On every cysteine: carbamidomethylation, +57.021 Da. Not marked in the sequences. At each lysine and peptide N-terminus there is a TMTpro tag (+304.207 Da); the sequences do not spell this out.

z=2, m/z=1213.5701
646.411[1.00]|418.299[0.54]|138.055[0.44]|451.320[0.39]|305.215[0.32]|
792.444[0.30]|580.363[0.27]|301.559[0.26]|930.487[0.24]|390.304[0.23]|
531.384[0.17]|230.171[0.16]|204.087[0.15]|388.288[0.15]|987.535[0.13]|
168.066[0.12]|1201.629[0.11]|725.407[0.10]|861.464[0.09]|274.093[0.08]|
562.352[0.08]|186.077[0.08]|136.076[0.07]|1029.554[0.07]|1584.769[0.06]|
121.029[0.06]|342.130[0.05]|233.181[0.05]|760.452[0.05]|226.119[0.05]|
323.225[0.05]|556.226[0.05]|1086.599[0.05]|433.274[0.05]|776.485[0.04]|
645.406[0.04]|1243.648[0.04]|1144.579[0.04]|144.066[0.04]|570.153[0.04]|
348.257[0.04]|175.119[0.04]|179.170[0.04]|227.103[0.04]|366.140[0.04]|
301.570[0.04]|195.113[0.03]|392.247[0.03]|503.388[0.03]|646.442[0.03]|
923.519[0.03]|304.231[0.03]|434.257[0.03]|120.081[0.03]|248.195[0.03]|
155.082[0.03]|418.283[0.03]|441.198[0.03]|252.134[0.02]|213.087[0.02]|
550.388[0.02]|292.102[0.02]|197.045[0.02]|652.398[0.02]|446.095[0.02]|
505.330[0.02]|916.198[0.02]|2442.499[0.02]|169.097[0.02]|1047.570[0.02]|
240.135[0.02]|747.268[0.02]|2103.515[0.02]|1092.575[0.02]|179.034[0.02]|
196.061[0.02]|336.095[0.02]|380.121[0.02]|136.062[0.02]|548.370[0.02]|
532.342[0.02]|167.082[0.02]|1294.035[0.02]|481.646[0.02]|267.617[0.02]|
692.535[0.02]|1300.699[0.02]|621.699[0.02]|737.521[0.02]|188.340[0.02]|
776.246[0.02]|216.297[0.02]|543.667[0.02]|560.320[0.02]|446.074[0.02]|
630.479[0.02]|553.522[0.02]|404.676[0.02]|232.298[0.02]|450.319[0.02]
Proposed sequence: LLDPEDVDVS(ph)S(ph)PDEK [0.99]
Mods: phosphorylation on S10 and phosphorylation on S11
Chemical formula: C86[13C]14H164N18[15N]4O42P2
Calculated mass: 2425.1200 Da
Matched intensity: 50%
Cleavages seen: 10 of 14
Neutral mass: 2425.126 Da
Order not shown by the fragments: P4-D6, P12-D13
Assignments: internal DP = 213.087, internal PE = 227.103, cleaved tag = 305.215, internal DPE = 342.130, a1 = 390.304, b1 = 418.299, internal PEDV = 441.198, y1 = 451.320, a2 = 503.388, b2 = 531.384, internal PEDVD = 556.226, y2-18 = 562.352, y2 = 580.363, b3 = 646.411, y4 = 792.444, y5-98 = 861.464, b6 = 987.535, b7 = 1086.599, b8 = 1201.629, b9 = 1300.699

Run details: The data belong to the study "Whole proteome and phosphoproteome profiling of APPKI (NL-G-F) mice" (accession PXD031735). The sample originates from Mus musculus. Recorded for this sample: material: brain. Enzyme used for proteolysis: trypsin. Acquired on Q Exactive HF with HCD.